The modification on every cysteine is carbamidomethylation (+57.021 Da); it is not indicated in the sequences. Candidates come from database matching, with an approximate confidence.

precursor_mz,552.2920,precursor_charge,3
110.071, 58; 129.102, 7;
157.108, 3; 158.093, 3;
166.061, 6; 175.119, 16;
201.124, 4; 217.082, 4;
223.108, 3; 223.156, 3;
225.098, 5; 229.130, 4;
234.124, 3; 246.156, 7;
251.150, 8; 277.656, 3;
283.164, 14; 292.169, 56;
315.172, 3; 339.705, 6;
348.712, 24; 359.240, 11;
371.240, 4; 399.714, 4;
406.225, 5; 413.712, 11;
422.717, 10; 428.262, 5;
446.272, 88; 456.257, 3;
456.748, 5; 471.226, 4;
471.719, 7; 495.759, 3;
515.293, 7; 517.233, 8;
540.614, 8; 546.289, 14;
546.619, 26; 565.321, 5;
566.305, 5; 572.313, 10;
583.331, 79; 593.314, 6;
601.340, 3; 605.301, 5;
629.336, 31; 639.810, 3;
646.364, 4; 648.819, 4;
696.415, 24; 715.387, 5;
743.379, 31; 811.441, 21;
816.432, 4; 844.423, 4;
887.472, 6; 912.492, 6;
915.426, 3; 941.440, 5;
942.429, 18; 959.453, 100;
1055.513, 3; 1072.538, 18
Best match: RLTGSGGNTDIHSLAR
Probability: 99%
Lower-ranked matches: none in contention
Matched intensity: 93% | Backbone bonds with an ion: 13 of 15 | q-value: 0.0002 | Precursor neutral mass: 1653.854 Da | Order not shown by the fragments: R1-T3
Labelled peaks:
y1: 175.119
y2: 246.156
y3: 359.240
y4: 446.272
y5: 583.331
y5++: 292.169
y6: 696.415
y6++: 348.712
y7: 811.441
y7++: 406.225
y8: 912.492
y8++: 456.748
b3: 371.240
b4: 428.262
b5: 515.293
b6: 572.313
b7: 629.336
b7++: 315.172
b8: 743.379
b9: 844.423
b9++: 422.717
b10: 959.453
b11: 1072.538
b12++: 605.301
b13++: 648.819
y1-H2O: 157.108
y1-NH3: 158.093
y2-NH3: 229.130
y5-H2O: 565.321
y5-NH3: 566.305
y5-H2O++: 283.164
y6-H2O++: 339.705
b6-H2O++: 277.656
b9-H2O++: 413.712
b10-H2O: 941.440
b10-NH3: 942.429
b10-H2O++: 471.226
b10-NH3++: 471.719
b11-NH3: 1055.513
b13-H2O++: 639.810
a7: 601.340
a8: 715.387
a9: 816.432
precursor-H2O+++: 546.289
precursor-NH3+++: 546.619
int SL: 201.124
int TD: 217.082
int IH-CO: 223.156
int HS: 225.098
int IH: 251.150
imm(H): 110.071

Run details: Digest: trypsin. MS2 spectra: HCD, acquired on Orbitrap Exploris 480.